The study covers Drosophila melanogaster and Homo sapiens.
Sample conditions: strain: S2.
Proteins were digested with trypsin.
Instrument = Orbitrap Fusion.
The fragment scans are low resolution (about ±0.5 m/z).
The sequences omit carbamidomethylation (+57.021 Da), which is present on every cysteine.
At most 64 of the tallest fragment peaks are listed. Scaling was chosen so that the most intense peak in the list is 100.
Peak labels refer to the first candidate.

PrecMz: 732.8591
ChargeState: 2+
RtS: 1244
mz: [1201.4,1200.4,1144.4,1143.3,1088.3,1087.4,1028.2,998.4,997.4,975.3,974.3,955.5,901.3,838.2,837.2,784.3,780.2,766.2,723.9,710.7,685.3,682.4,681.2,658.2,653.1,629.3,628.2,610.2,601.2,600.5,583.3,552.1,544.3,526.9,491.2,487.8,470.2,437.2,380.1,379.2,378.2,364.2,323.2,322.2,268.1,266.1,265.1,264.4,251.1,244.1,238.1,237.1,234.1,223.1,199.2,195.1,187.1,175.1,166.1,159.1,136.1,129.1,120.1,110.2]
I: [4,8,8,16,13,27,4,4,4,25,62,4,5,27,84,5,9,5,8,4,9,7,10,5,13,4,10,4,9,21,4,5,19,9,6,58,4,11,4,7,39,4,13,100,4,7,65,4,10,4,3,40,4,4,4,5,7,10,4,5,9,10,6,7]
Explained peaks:
ion	m/z
y1	175.1
y2	322.2
y3	437.2
y4	552.1
y5	681.2
y6	780.2
y7	837.2
y8	974.3
y8++	487.8
y9	1087.4
y9++	544.3
y10	1200.4
b2	265.1
b3	378.2
b4	491.2
b5	628.2
b6	685.3
b7	784.3
b9	1028.2
b10	1143.3
b5-H2O	610.2
b7-H2O	766.2
a2	237.1
p-H2O++	723.9
F immonium	120.1
Y immonium	136.1
b3 M+1	379.2
b5 M+1	629.3
y7 M+1	838.2
y8 M+1	975.3
y9 M+1	1088.3
b10 M+1	1144.4
y10 M+1	1201.4
Best candidate: TYILHGVEDDFR (prob. 99%)
Modifications: none; Precursor error: -0.6 ppm; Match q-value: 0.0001; From protein: Ribosomal RNA-processing protein 42 (Rrp42, Q29QQ9); Position in protein: 12-23; Organism: Drosophila melanogaster